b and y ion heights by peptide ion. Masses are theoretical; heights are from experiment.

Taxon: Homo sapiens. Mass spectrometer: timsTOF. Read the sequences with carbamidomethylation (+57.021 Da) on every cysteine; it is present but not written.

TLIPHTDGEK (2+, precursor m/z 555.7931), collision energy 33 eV
```text
328.223 40 (b3)
448.204 20 (y4)
549.251 69 (y5)
562.335 25 (b5)
686.310 37 (y6)
783.363 100 (y7)
896.447 37 (y8)
964.473 12 (b9)
1009.531 16 (y9)
```

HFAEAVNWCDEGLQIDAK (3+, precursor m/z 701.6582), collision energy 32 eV
```text
333.177 43 (y3)
356.172 31 (b3)
385.185 53 (b7^2)
446.261 38 (y4)
478.225 74 (b8^2)
485.214 28 (b4)
556.251 93 (b5)
558.240 91 (b9^2)
574.320 45 (y5)
574.766 43 (y10^2)
655.320 100 (b6)
667.806 66 (y11^2)
687.404 71 (y6)
744.425 64 (y7)
769.363 66 (b7)
774.362 34 (y13^2)
873.468 61 (y8)
955.442 57 (b8)
988.495 78 (y9)
1148.525 37 (y10)
1334.604 9 (y11)
1416.564 45 (b12)
```

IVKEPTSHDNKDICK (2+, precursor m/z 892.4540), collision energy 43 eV
```text
307.143 50 (y2)
420.228 23 (y3)
470.297 24 (b4)
535.254 100 (y4)
777.392 66 (y6)
892.419 46 (y7)
892.489 30 (b8)
1007.516 45 (b9)
1029.478 51 (y8)
1116.510 17 (y9)
1217.558 25 (y10)
1249.654 22 (b11)
1314.611 11 (y11)
1364.680 15 (b12)
```

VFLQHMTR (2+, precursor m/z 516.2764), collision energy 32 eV
```text
247.144 31 (b2)
276.167 17 (y2)
407.207 62 (y3)
544.266 100 (y4)
672.325 79 (y5)
785.409 48 (y6)
932.477 17 (y7)
```